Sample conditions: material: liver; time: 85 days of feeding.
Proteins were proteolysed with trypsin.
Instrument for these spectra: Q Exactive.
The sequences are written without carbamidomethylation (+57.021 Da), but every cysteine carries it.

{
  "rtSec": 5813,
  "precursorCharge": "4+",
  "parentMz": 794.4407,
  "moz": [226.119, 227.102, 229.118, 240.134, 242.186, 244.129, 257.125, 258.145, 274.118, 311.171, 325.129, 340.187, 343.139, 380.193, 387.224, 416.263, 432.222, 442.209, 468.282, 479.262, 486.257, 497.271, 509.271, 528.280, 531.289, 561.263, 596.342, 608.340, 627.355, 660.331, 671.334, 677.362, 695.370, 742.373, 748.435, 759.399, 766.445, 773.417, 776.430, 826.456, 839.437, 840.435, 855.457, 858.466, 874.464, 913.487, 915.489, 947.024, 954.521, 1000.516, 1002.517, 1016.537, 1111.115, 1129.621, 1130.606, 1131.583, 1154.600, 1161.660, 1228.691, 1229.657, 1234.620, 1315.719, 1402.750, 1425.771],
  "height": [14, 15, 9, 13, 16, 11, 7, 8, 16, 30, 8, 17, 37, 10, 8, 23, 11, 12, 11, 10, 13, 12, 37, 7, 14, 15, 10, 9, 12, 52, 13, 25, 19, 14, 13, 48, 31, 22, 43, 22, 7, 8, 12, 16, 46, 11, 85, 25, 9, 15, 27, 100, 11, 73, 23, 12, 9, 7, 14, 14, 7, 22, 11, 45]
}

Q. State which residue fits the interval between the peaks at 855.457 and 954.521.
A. The separation is 99.064, consistent with valine (V) at residue mass 99.068.

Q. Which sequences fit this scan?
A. IDKEGQALVAEKPELKPVVQQTLEDLQR
Confidence: secure, 99%

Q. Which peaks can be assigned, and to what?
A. {"b2+": 229.12, "int. GQA": 257.13, "b3-NH3+": 340.19, "y3+": 416.26, "int. KPEL": 468.28, "b4+": 486.26, "y4+": 531.29, "y5+": 660.33, "b6+": 671.33, "b7+": 742.37, "y6+": 773.42, "b8+": 855.46, "y7+": 874.46, "y16++": 947.02, "b9+": 954.52, "y8+": 1002.52, "y19++": 1111.12, "b11+": 1154.60, "y10+": 1229.66, "y12+": 1425.77}

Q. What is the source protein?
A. Spectrin beta chain (sptbn2, A0A8C4DBY1), residues 1371 to 1398.